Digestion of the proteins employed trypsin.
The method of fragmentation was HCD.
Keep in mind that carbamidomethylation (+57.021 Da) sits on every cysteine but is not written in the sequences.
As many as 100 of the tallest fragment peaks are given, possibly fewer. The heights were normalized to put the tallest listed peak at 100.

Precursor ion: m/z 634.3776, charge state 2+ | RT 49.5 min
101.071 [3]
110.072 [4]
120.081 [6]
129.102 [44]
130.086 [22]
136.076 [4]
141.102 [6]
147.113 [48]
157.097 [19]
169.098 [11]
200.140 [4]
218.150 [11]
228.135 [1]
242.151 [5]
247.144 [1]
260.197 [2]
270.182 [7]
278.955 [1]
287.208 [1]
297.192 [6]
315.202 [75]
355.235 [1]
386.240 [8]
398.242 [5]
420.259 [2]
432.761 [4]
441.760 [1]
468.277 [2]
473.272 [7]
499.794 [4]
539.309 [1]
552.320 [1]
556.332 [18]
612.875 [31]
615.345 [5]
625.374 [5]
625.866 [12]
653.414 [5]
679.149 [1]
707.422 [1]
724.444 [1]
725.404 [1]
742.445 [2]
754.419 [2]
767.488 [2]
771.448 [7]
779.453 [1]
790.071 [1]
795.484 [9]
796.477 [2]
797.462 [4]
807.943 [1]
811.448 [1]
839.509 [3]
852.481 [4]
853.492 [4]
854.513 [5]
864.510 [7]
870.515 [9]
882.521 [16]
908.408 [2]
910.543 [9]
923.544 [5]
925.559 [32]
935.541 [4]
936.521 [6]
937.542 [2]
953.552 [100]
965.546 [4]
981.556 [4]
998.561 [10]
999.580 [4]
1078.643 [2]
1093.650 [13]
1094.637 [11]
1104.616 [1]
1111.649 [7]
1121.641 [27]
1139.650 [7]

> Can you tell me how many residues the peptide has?
A total of 12 residues.

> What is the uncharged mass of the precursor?
1266.741 Da [(m/z − 1.00728) × 2].

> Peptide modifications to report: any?
Yes: carbamylation on the N-terminus.

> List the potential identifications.
(+43.01)-ILQVRAASAPAK
Conf.: 99%

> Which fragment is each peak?
953.55 b(9)
315.20 y(3)
147.11 y(1)
129.10 a(1)
925.56 a(9)
1121.64 b(11)
130.09 y(1)-NH3
157.10 b(1)
556.33 y(11)²⁺
882.52 b(8)
1093.65 y(11)-H2O
625.87 precursor-NH3²⁺
218.15 y(2)
169.10 internal-AP
1094.64 y(11)-NH3
870.52 y(9)
795.48 b(7)
386.24 y(4)
1111.65 y(11)
473.27 y(5)
270.18 b(2)
771.45 y(8)
864.51 b(8)-H2O
141.10 internal-AP-CO
297.19 y(3)-H2O
936.52 b(9)-NH3
625.37 precursor-H2O²⁺
398.24 b(3)
242.15 internal-LQ
615.35 y(7)
653.41 b(5)
853.49 y(9)-NH3
499.79 y(10)²⁺
432.76 b(8)-H2O²⁺
935.54 b(9)-H2O
200.14 y(2)-H2O
981.56 y(10)-NH3
101.07 Q immonium
468.28 b(9)-H2O²⁺
754.42 y(8)-NH3
767.49 a(7)
552.32 b(11)-H2O²⁺
1104.62 b(11)-NH3
228.14 internal-QV
724.44 b(6)
441.76 b(8)²⁺
707.42 b(6)-NH3

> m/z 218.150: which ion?
The signal at m/z 218.150 is annotated y(2): the last 2 residues (AK), charge 1+.

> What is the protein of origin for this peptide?
Treacle protein (TCOF1, Q13428), residues 297 to 308.

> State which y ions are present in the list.
y1, y2, y3, y4, y5, y7, y8, y9, y10 and y11.